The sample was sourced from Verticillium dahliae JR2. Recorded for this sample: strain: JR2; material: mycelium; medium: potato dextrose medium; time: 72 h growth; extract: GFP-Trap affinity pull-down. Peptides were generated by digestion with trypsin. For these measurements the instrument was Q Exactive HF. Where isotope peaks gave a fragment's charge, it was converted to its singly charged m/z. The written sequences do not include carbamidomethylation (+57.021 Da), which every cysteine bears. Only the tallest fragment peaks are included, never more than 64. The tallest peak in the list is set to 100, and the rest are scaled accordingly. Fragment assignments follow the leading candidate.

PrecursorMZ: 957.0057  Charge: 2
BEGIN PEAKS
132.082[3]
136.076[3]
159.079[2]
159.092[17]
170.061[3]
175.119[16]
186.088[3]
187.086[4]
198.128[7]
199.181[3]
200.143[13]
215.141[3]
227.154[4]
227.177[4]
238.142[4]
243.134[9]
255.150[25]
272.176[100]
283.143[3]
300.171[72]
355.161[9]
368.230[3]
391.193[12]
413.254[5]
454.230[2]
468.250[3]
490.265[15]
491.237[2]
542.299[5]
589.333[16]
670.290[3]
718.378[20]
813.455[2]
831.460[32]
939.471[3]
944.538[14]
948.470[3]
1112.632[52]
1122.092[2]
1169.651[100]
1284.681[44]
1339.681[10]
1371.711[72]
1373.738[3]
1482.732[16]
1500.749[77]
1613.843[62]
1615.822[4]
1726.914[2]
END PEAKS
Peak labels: 175.119 is y1 +R; 391.193 is y3 +TD; 490.265 is y4 +V; 589.333 is y5 +V; 718.378 is y6 +E; 831.460 is y7 +L; 944.538 is y8 +L; 1112.632 is y10 +PA; 1169.651 is y11 +G; 1284.681 is y12 +D; 1371.711 is y13 +S; 1500.749 is y14 +E; 1613.843 is y15 +I; 1726.914 is y16 +L; 300.171 is b2 +WL; 413.254 is b3 +I; 542.299 is b4 +E; 813.455 is y7-18; 1482.732 is y14-18; 272.176 is a2; 199.181 is int(LI-28); 215.141 is int(IE-28); 227.177 is int(LI); 243.134 is int(IE); 159.092 is Imm-W
Candidate sequences:
1. WLIESDGPALLEVVTDR - 0.99
Precursor error: +1.4 ppm
Explained intensity: 86%
Species: Verticillium dahliae
Residues whose order the peaks leave open: P8-A9, T15-D16